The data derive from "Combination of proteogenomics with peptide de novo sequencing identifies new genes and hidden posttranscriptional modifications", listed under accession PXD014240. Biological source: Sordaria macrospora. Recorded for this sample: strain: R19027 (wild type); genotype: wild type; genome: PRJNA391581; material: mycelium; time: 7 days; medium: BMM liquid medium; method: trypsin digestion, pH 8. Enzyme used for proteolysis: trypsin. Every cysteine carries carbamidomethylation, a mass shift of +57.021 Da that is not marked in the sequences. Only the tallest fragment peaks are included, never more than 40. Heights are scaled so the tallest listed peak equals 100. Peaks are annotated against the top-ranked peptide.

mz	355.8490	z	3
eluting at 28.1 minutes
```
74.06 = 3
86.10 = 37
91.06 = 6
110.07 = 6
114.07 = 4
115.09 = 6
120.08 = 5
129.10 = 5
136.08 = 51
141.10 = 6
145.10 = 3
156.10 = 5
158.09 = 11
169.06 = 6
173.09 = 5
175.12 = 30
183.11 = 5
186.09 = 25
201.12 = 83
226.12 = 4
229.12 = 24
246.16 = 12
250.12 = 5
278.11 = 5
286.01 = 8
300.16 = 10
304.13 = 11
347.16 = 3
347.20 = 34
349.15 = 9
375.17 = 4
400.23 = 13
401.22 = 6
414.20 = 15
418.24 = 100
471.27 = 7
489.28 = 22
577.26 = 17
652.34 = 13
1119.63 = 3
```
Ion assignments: 175.12 = y1 +R; 246.16 = y2 +A; 347.20 = y3 +T; 418.24 = y4 +A; 489.28 = y5 +A; 652.34 = y6 +Y; 229.12 = b2 +DI; 300.16 = b3 +A; 414.20 = b4 +N; 577.26 = b5 +Y; 158.09 = y1-17; 400.23 = y4-18; 401.22 = y4-17; 471.27 = y5-18; 201.12 = a2; 145.10 = int. AT-28; 173.09 = int. AT; 186.09 = int. AN; 250.12 = int. NY-28; 278.11 = int. NY; 349.15 = int. ANY; 74.06 = immonium T; 86.10 = immonium L/I; 136.08 = immonium Y
Proposed peptide: DIANYAATAR
Certainty: 0.99
PTMs: none; Elemental formula: C45H72N14O16; Calculated mass: 1064.5251 Da; Intensity explained: 86%; Backbone bonds with an ion: 8 of 9; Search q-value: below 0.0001; From protein: Methyltransferase (SMACR_09545, A0A8S8ZWZ3); Residues: 355-364; Organism: Sordaria macrospora